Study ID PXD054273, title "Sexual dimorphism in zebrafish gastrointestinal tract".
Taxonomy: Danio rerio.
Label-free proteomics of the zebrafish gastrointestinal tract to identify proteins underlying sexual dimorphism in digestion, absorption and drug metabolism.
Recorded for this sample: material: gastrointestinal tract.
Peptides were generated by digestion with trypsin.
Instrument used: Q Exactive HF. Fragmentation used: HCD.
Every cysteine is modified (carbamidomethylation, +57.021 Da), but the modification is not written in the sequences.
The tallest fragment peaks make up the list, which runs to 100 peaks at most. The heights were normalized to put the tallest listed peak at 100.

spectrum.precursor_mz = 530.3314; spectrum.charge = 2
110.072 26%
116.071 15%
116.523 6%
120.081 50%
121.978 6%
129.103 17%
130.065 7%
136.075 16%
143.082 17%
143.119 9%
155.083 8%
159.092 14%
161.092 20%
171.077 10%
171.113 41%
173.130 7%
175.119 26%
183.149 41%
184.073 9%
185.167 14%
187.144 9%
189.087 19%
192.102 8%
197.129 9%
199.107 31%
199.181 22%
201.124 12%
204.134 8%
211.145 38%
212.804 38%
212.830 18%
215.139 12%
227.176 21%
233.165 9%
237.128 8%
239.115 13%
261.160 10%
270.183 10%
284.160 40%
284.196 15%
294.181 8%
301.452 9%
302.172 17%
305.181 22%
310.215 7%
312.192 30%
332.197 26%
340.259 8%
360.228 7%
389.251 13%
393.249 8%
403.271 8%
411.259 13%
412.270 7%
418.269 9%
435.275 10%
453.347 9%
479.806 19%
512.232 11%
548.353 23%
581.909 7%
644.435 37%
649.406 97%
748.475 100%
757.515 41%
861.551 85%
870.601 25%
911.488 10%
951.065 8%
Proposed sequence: TPLVTLLFR
Confidence in the match: confident, 99%
Calculated mass: 1058.6488 Da; Backbone bonds with an ion: 7 of 8; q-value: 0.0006; Protein: E3 ubiquitin-protein ligase HUWE1 isoform X1 (huwe1, A0AC58IK23); Position in protein: 1900-1908; Precursor neutral mass: 1058.648 Da; Cleavage: one end was not made by the enzyme
Peak assignments: y(6) (748.48), y(5) (649.41), y(7) (861.55), imm. F (120.08), a(2) (171.11), int PL-CO (183.15), int PL (211.15), b(2) (199.11), b(3) (312.19), y(1) (175.12), y(4) (548.35), int LL-CO (199.18), int LL (227.18), y(8)++ (479.81), a(3) (284.20), b(4) (411.26), int TL (215.14), int VT (201.12), y(3) (435.28), int LF (261.16), int TL-H2O (197.13), int TL-CO (187.14), int LF-CO (233.17), b(3)-H2O (294.18), b(4)-H2O (393.25), int VT-CO (173.13)